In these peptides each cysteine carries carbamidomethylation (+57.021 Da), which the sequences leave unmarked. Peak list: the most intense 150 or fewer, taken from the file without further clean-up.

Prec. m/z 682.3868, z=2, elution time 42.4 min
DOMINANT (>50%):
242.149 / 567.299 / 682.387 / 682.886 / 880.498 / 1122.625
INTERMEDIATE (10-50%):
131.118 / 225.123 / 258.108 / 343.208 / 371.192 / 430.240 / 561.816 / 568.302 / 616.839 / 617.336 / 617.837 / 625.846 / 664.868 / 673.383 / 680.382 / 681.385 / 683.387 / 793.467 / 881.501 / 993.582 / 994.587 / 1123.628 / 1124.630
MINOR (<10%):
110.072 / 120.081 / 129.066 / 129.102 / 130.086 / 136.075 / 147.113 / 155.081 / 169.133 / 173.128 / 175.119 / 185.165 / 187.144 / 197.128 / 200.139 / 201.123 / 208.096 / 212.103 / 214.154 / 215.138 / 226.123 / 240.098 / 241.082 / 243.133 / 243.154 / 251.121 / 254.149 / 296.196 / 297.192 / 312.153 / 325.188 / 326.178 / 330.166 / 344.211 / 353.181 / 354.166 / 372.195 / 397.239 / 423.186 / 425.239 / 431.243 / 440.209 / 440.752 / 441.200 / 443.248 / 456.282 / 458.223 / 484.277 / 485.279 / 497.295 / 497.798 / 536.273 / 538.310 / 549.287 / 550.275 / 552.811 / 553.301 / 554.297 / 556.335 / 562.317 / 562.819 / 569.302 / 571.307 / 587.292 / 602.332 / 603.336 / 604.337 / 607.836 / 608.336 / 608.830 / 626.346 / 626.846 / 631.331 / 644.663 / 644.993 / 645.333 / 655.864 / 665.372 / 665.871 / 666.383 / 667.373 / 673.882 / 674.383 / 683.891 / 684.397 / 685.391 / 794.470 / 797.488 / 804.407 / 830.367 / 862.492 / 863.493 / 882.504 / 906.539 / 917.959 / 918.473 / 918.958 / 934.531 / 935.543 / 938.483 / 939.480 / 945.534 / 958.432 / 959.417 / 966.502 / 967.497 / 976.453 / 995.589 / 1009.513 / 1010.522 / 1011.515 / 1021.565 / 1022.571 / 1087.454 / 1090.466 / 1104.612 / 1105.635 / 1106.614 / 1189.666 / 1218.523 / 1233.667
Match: LQELSLLHSPAR (high)
Precursor mass error: -2.1 ppm; Bonds covered: 10 of 11; Organism: Homo sapiens; Observed mass: 1362.759 Da; Order taken from the database: P10-A11
Annotated peaks: 110.072 [H immonium]; 173.128 [internal LS-CO]; 175.119 [y1]; 201.123 [internal LS]; 214.154 [a2]; 215.138 [internal EL-CO]; 225.123 [b2-NH3]; 226.123 [b2-NH3 isotope]; 240.098 [internal QE-H2O]; 242.149 [b2]; 243.133 [internal EL]; 243.154 [b2 isotope]; 258.108 [internal QE]; 312.153 [internal ELS-H2O]; 326.178 [y3-NH3]; 330.166 [internal ELS]; 343.208 [y3]; 344.211 [y3 isotope]; 353.181 [b3-H2O]; 354.166 [b3-NH3]; 371.192 [b3]; 372.195 [b3 isotope]; 397.239 [y7²⁺]; 430.240 [y4]; 431.243 [y4 isotope]; 440.752 [y8²⁺]; 443.248 [internal ELSL]; 456.282 [a4]; 458.223 [internal QELS]; 484.277 [b4]; 485.279 [b4 isotope]; 497.295 [y9²⁺]; 497.798 [y9²⁺ isotope]; 549.287 [y5-H2O]; 550.275 [y5-NH3]; 552.811 [y10-H2O²⁺]; 553.301 [b5-H2O]; 561.816 [y10²⁺]; 562.317 [y10²⁺ isotope]; 562.819 [y10²⁺ 2nd isotope]; 567.299 [y5]; 568.302 [y5 isotope]; 569.302 [y5 2nd isotope]; 571.307 [b5]; 616.839 [y11-H2O²⁺]; 617.336 [y11-NH3²⁺]; 617.837 [y11-NH3²⁺ isotope]; 625.846 [y11²⁺]; 626.346 [y11²⁺ isotope]; 626.846 [y11²⁺ 2nd isotope]; 673.383 [precursor-H2O²⁺]; 673.882 [precursor-H2O²⁺ isotope]; 674.383 [precursor-H2O²⁺ 2nd isotope]; 680.382 [y6]; 681.385 [y6 isotope]; 682.387 [precursor²⁺]; 682.886 [precursor²⁺ isotope]; 683.387 [precursor²⁺ 2nd isotope]; 683.891 [precursor²⁺ 3rd isotope]; 793.467 [y7]; 794.470 [y7 isotope]; 862.492 [y8-H2O]; 863.493 [y8-H2O isotope]; 880.498 [y8]; 881.501 [y8 isotope]; 882.504 [y8 2nd isotope]; 906.539 [a8]; 934.531 [b8]; 993.582 [y9]; 994.587 [y9 isotope]; 995.589 [y9 2nd isotope]; 1021.565 [b9]; 1022.571 [b9 isotope]; 1104.612 [y10-H2O]; 1122.625 [y10]; 1123.628 [y10 isotope]; 1124.630 [y10 2nd isotope]; 1189.666 [b11]; 1233.667 [y11-NH3]

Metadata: Sample: Homo sapiens. Tandem mass spectra were obtained by HCD.